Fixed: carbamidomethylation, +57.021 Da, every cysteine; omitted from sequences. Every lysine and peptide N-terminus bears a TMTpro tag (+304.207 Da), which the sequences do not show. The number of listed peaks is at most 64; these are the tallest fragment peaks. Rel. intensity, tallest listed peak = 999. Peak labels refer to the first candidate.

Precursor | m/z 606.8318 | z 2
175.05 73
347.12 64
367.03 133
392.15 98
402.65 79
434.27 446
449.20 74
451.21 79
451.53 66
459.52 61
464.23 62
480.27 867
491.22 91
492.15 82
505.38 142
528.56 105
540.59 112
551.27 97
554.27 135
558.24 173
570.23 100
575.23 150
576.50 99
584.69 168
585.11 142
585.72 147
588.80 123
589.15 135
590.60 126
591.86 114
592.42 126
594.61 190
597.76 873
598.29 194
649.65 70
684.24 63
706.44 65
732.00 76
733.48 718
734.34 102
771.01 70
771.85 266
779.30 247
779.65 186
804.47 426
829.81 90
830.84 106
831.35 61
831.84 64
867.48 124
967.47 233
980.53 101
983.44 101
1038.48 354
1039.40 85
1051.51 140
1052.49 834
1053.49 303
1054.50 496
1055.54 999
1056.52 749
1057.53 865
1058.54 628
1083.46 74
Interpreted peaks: 175.05 -> y1 +R | 480.27 -> y4 +AYA | 779.30 -> y7 +AVE | 434.27 -> b1 +E | 505.38 -> b2 +A | 733.48 -> b4 +VE | 804.47 -> b5 +A | 967.47 -> b6 +Y | 1038.48 -> b7 +A | 392.15 -> y3-NH3 | 576.50 -> a3 | 597.76 -> prec-H2O++ | 734.34 -> b4 isotope | 1039.40 -> b7 isotope
Putative peptide: EAVEAYAR (confidence 0.99)
PTMs: only the fixed ones; Elemental formula: C47[13C]7H86N12[15N]2O17; Calculated mass: 1211.6471 Da; Precursor error: +1.6 ppm; Bond coverage: 6 of 7; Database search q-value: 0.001; Species: Streptomyces formicae; Order taken from the database: V3-E4

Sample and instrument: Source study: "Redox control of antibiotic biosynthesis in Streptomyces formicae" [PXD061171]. The material is from Streptomyces formicae. The sample: material: whole-cell biomass; medium: SFM agar; time: 5 days growth. Proteins were proteolysed with trypsin. Peptides were fragmented with CID and the spectra were recorded on Orbitrap Eclipse. Fragment tolerance: 0.5 m/z.